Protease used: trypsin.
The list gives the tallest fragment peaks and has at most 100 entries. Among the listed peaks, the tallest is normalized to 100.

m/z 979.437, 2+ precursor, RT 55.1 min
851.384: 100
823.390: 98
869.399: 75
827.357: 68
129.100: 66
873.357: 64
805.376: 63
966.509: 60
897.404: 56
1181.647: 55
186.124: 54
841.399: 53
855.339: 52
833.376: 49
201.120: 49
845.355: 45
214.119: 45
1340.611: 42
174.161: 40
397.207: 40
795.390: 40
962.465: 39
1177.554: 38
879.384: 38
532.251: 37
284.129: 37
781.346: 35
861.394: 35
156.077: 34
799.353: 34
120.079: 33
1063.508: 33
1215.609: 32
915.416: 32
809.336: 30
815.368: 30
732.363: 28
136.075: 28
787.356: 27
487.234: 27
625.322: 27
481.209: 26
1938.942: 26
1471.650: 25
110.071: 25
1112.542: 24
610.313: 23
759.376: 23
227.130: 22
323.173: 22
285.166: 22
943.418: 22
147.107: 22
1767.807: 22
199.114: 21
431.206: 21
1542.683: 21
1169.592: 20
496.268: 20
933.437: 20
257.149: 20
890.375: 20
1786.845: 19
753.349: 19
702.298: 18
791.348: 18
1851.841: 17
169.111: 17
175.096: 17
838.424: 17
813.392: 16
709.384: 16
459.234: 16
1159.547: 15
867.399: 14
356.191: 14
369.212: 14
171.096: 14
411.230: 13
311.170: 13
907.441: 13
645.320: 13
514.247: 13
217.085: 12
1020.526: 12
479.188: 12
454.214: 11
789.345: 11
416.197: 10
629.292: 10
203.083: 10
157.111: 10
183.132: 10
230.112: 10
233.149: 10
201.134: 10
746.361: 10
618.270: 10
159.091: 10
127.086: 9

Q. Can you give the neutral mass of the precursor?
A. 1956.859 Da, i.e. (m/z − 1.00728) × 2.

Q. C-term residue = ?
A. Histidine, H.

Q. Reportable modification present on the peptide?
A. No reportable modification.

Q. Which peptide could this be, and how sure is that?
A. GGVAMAMYNTTESITGFAH (confidence 99%)

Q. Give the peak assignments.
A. 156.08 is y1; 431.21 is y4; 532.25 is y5; 732.36 is y7; 962.47 is y9; 1063.51 is y10; 1177.55 is y11; 1340.61 is y12; 1471.65 is y13; 1542.68 is y14; 214.12 is b3; 416.20 is b5; 487.23 is b6; 618.27 is b7; 781.35 is b8; 514.25 is y5-H2O; 1159.55 is y11-H2O; 186.12 is a3; 753.35 is a8; 110.07 is immonium H; 120.08 is immonium F; 136.08 is immonium Y